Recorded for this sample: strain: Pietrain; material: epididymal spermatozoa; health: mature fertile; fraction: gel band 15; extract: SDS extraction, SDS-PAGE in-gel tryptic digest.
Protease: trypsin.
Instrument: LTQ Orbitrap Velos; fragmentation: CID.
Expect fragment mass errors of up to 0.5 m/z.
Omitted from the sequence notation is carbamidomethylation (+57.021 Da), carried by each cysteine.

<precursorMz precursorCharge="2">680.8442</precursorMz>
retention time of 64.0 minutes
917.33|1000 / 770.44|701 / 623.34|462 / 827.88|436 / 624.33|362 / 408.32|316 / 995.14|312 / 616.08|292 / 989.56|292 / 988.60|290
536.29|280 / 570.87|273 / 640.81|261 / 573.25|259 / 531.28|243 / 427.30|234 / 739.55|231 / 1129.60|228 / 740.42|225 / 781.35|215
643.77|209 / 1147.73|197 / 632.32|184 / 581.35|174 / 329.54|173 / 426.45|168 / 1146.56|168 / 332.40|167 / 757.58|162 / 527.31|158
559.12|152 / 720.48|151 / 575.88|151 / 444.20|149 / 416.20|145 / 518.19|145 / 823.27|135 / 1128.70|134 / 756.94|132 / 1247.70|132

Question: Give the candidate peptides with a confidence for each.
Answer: {"ITGTAFFSELM(+15.99)K": "very strong"}

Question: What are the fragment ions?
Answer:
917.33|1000 [y7] / 770.44|701 [y6] / 623.34|462 [y5] / 827.88|436 [unassigned] / 624.33|362 [unassigned] / 408.32|316 [unassigned] / 995.14|312 [unassigned] / 616.08|292 [unassigned] / 989.56|292 [unassigned] / 988.60|290 [y8]
536.29|280 [y4] / 570.87|273 [unassigned] / 640.81|261 [unassigned] / 573.25|259 [b6-H2O] / 531.28|243 [unassigned] / 427.30|234 [unassigned] / 739.55|231 [unassigned] / 1129.60|228 [unassigned] / 740.42|225 [unassigned] / 781.35|215 [unassigned]
643.77|209 [unassigned] / 1147.73|197 [unassigned] / 632.32|184 [unassigned] / 581.35|174 [unassigned] / 329.54|173 [unassigned] / 426.45|168 [unassigned] / 1146.56|168 [y10] / 332.40|167 [unassigned] / 757.58|162 [unassigned] / 527.31|158 [unassigned]
559.12|152 [unassigned] / 720.48|151 [b7-H2O] / 575.88|151 [unassigned] / 444.20|149 [b5] / 416.20|145 [a5] / 518.19|145 [unassigned] / 823.27|135 [unassigned] / 1128.70|134 [unassigned] / 756.94|132 [unassigned] / 1247.70|132 [y11]

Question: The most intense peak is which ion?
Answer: The annotation at m/z 917.33 is y7, which stands for the last 7 residues (FFSELMK), charge 1+.

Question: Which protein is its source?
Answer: Maestro heat like repeat family member 2B (MROH2B, A0A8D1GKI3), residues 1280 to 1291 (other genes whose proteins hold it: 1).